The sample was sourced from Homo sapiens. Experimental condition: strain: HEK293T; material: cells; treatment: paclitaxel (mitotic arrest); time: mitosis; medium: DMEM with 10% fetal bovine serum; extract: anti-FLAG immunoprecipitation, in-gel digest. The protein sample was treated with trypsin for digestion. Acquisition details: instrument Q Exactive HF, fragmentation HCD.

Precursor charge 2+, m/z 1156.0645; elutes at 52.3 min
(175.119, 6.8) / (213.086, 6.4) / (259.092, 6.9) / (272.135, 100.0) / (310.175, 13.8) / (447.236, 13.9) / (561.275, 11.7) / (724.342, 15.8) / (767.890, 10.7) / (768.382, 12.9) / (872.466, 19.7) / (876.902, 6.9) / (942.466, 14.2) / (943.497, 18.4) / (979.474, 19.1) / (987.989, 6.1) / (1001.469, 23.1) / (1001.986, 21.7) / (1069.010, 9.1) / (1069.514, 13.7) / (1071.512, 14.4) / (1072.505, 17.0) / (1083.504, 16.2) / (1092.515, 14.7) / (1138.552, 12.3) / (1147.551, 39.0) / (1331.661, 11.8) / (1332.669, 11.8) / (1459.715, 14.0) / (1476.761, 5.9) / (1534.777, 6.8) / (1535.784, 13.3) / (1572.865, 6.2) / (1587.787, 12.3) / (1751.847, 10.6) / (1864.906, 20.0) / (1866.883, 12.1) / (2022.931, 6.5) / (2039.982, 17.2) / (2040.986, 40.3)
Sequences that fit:
* RDPPAYIEEFLQQYNHYK - 99%
Theoretical neutral mass: 2310.1069 Da
Error: +3.3 ppm
Intensity explained: 64%
Cleavages seen: 9 of 17
Source protein: Protein SDA1 homolog (SDAD1, Q9NVU7)
Protein's organism: Homo sapiens
Residues whose order the peaks leave open: R1-D2, P3-E8, F10-L11, Y17-K18
Assignments:
- 310.175: y2
- 447.236: y3
- 561.275: y4
- 724.342: y5
- 2039.982: y16
- 272.135: b2
- 942.466: b8
- 1071.512: b9
- 1331.661: b11
- 1459.715: b12
- 1587.787: b13
- 1864.906: b15
- 1001.469: b16++
- 2022.931: y16-NH3
- 1069.010: y17-H2O++
- 1069.514: y17-NH3++
- 1147.551: p-NH3++
- 213.086: int DP
- 259.092: int EE
- 1332.669: b11 isotope
- 2040.986: y16 isotope